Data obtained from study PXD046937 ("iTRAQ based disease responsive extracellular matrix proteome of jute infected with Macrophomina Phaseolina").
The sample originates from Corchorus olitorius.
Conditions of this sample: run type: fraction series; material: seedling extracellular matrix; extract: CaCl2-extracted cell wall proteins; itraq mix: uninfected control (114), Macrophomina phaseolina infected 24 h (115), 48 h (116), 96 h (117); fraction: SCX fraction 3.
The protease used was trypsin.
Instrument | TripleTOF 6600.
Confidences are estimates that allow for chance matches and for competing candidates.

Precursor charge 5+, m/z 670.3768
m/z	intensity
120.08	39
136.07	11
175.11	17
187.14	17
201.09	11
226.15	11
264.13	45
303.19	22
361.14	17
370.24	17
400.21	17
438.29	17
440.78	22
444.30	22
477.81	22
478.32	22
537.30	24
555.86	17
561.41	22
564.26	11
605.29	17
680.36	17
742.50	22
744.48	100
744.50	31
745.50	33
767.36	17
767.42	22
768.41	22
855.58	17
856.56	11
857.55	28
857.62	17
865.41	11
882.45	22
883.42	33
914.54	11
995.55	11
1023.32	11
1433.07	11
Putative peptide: (+144.10)-K(+144.10)IVDIPPSALAFNPTTGAGTIIDSGTVFTR, about even, 60%
Peaks accounted for: 477.81 is b6(2+); 680.36 is y6; 744.48 is b4; 865.41 is y8-NH3; 882.45 is y8